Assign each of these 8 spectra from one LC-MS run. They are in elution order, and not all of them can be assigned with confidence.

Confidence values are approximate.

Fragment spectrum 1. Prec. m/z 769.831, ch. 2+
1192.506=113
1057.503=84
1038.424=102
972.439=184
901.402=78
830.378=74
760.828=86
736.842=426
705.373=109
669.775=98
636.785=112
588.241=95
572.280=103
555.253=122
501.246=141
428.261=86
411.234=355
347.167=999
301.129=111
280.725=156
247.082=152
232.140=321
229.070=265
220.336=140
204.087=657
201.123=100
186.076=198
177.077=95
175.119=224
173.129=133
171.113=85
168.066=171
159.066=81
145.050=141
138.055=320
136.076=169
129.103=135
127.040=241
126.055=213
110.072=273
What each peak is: 175.119 -> y1+, 232.140 -> y2+, 347.167 -> y3+, 1038.424 -> y9+, 588.241 -> y10++, 669.775 -> y11++, 201.123 -> b2+, 501.246 -> b4+, 572.280 -> b5+, 830.378 -> b7+, 1057.503 -> b9+, 1192.506 -> b10+, 173.129 -> a2+, 760.828 -> precursor-H2O++, 301.129 -> internal YH, 110.072 -> imm H, 136.076 -> imm Y
Best candidate: TVYHAEEVQC(+31.99)DGR, probability 0.90

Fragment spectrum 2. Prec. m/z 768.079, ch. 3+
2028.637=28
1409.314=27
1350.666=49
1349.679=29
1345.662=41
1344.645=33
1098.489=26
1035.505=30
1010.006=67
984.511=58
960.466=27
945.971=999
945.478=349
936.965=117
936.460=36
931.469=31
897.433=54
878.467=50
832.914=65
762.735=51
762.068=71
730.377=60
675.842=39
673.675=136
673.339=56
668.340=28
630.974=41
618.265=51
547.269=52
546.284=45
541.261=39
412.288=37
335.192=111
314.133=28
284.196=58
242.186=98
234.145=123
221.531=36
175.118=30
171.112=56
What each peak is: 234.145 -> y2+, 335.192 -> y3+, 547.269 -> y5+, 960.466 -> y9+, 1350.666 -> y12+, 675.842 -> y12++, 832.914 -> y15++, 897.433 -> y16++, 945.971 -> y17++, 1010.006 -> y18++, 673.675 -> y18+++, 730.377 -> y20+++, 171.112 -> b2+, 284.196 -> b3+, 412.288 -> b4+, 878.467 -> b16++, 984.511 -> b18++, 936.965 -> y17-H2O++, 762.068 -> precursor-H2O+++, 242.186 -> internal IK, 314.133 -> internal PES, 541.261 -> internal PESVQ
Best candidate: LGIKPESVQPHRPTTNPN(+0.98)TSK, probability 0.95

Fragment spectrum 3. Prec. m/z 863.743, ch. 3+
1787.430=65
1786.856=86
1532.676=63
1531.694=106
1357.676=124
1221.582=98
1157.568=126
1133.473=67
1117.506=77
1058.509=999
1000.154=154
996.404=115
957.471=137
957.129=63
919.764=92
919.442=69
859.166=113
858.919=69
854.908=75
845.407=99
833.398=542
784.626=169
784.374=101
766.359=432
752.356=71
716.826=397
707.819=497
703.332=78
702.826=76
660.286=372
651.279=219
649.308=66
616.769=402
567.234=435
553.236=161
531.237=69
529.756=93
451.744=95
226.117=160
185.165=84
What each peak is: 649.308 -> y6+, 833.398 -> y8+, 1058.509 -> y10+, 529.756 -> y10++, 1157.568 -> y11+, 1357.676 -> y13+, 996.404 -> b7+, 1133.473 -> b8+, 567.234 -> b8++, 616.769 -> b9++, 660.286 -> b10++, 716.826 -> b11++, 1531.694 -> b12+, 766.359 -> b12++, 651.279 -> b10-H2O++, 707.819 -> b11-H2O++, 226.117 -> internal PQ
Best candidate: RENFC(+119.00)NIHVSLVPQPSSTGEQK, probability 0.35

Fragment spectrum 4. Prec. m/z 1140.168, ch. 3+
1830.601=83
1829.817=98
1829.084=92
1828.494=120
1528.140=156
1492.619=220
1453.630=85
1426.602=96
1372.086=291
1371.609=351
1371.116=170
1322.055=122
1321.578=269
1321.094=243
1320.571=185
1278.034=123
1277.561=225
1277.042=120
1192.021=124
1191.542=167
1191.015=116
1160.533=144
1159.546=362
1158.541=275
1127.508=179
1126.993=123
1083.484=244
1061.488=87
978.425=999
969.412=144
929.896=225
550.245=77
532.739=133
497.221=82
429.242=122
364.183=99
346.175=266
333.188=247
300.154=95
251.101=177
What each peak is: 333.188 -> y3+, 929.896 -> y17++, 978.425 -> y18++, 1083.484 -> y20++, 1126.993 -> y21++, 1191.015 -> y22++, 1277.042 -> y24++, 1320.571 -> y25++, 1371.116 -> y26++, 1492.619 -> y28++, 1528.140 -> y29++, 251.101 -> b2+, 364.183 -> b3+, 550.245 -> b5+, 969.412 -> y18-H2O++, 1426.602 -> y27-NH3++, 346.175 -> b3-H2O+, 300.154 -> internal LAD, 1371.609 -> y26++ isotope
Best candidate: YSLADQTSGDQSPLPPCT(-18.01)PTPPCAEM(+15.99)REDSAR, probability 0.10; YSLADQTSGDQSPLPPCTPT(-18.01)PPCAEM(+15.99)REDSAR, probability 0.10; YSLADQTSGDQSPLPPCTPTPPCAE(-18.01)M(+15.99)REDSAR, probability 0.05; YSLADQTSGDQSPLPPCTPTPPCAEM(+15.99)RE(-18.01)DSAR, probability 0.05
The fragments leave the site open.

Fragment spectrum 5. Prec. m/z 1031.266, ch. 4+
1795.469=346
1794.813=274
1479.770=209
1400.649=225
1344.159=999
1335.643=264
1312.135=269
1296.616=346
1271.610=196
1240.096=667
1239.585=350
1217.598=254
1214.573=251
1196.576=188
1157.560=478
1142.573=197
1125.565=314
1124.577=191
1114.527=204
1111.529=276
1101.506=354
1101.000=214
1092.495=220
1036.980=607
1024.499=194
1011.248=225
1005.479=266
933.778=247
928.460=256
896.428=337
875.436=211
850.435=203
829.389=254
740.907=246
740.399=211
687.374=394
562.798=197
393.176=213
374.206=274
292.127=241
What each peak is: 1111.529 -> y10+, 1036.980 -> y18++, 1101.000 -> y19++, 1157.560 -> y20++, 1344.159 -> y23++, 896.428 -> y23+++, 829.389 -> b8+, 928.460 -> b9+, 1142.573 -> b11+, 1092.495 -> y19-NH3++, 1335.643 -> y23-NH3++, 1124.577 -> b11-H2O+, 1125.565 -> b11-NH3+, 374.206 -> internal PYL, 1101.506 -> y19++ isotope
Best candidate: VSLSNQEAVITYQPYLIQPEDLRDHVNDM(+15.99)GFEAAIK isolated at M+2, probability 0.60

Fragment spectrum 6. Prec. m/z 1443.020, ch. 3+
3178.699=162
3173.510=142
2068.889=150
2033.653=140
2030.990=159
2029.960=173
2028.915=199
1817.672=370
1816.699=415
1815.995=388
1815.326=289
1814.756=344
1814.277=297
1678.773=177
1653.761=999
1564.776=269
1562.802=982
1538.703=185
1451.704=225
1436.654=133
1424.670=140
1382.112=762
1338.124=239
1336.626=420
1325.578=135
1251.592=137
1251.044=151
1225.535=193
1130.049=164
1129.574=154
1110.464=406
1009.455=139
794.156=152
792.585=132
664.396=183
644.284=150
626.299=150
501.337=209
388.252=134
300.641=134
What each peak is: 388.252 -> y3+, 501.337 -> y4+, 664.396 -> y5+, 1562.802 -> y13+, 1336.626 -> y23++, 1009.455 -> b8+, 1225.535 -> b10+, 1451.704 -> b12+, 1653.761 -> b14+, 1382.112 -> b24++, 1436.654 -> precursor-NH3+++, 644.284 -> internal PSDDTK
Best candidate: RGYFNEELSEILSDPSDDTKGFFDPNTEENLTYLQLK isolated at M+2, probability 0.90

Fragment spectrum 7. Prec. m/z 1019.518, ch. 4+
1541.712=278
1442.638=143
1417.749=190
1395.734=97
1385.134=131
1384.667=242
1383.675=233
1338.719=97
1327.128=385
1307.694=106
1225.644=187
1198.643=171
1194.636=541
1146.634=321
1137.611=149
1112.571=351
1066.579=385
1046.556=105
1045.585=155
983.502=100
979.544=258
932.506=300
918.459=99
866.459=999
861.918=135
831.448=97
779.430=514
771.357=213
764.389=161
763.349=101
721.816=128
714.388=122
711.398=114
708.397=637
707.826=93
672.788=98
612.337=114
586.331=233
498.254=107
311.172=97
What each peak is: 498.254 -> y4+, 708.397 -> y6+, 779.430 -> y7+, 866.459 -> y8+, 979.544 -> y9+, 1066.579 -> y10+, 1137.611 -> y11+, 1194.636 -> y12+, 1442.638 -> b13+, 721.816 -> b13++, 1541.712 -> b14+, 771.357 -> b14++, 1327.128 -> b24++, 1383.675 -> b25++, 1307.694 -> y25-NH3++
Best candidate: NMSYQGFTKDNGVVPVVKELMGEEILGASLSAPLTSYK isolated at M+2, probability 0.90

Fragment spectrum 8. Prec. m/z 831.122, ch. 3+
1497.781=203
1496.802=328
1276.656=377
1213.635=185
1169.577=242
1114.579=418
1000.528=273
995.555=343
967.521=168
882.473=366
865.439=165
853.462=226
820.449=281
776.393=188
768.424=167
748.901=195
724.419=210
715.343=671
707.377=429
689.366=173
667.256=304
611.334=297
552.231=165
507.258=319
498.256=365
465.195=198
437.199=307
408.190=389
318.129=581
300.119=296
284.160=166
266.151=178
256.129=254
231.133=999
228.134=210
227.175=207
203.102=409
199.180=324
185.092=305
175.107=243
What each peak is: 498.256 -> y4+, 611.334 -> y5+, 724.419 -> y6+, 853.462 -> y7+, 1000.528 -> y8+, 1114.579 -> y9+, 1213.635 -> y10+, 1496.802 -> y13+, 748.901 -> y13++, 227.175 -> b2+, 768.424 -> b7+, 882.473 -> b8+, 995.555 -> b9+, 865.439 -> b8-NH3+, 199.180 -> a2+, 266.151 -> internal PSV-H2O, 284.160 -> internal PSV
Best candidate: LLQDQGLNIPSVVNFQ(+0.98)IISTYK, probability 0.99

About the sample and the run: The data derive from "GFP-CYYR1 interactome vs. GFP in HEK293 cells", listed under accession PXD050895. Sample source (organism): Homo sapiens. Conditions of this sample: strain: HEK293; material: cell lysate; extract: GFP-Trap affinity pull-down. Digestion of the proteins employed trypsin. Instrument = Q Exactive HF-X; fragmentation = HCD.